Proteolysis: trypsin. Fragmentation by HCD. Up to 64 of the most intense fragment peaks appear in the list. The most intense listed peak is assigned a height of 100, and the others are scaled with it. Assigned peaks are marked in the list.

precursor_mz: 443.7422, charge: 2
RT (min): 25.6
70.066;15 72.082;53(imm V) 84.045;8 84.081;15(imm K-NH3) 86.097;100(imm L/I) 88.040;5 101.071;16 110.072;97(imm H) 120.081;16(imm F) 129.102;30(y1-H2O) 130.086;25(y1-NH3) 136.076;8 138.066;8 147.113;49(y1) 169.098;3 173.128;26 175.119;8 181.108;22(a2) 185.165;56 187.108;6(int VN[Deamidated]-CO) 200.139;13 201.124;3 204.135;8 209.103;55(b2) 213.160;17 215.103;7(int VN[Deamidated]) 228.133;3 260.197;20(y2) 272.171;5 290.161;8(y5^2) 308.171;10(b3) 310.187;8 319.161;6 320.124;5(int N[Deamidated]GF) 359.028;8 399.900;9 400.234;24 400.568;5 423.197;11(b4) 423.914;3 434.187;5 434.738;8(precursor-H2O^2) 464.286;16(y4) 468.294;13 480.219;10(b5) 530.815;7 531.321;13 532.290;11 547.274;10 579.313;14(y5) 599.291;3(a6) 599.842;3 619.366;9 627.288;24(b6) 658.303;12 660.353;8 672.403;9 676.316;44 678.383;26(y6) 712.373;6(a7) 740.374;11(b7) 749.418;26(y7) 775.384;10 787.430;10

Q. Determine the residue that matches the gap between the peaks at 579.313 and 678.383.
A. Peak-to-peak difference 99.070; matches valine (V), residue mass 99.068.

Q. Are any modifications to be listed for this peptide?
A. Yes, it is modified: deamidation on N4.

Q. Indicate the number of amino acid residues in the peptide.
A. 8 residues in total.

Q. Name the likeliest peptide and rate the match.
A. HAVN[Deamidated]GFLK
Chance of being right: 0.99

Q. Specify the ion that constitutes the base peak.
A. The peak at m/z 86.097 is imm L/I: the immonium ion of leucine or isoleucine.

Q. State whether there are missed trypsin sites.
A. No.

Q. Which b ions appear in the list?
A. b2, b3, b4, b5, b6 and b7.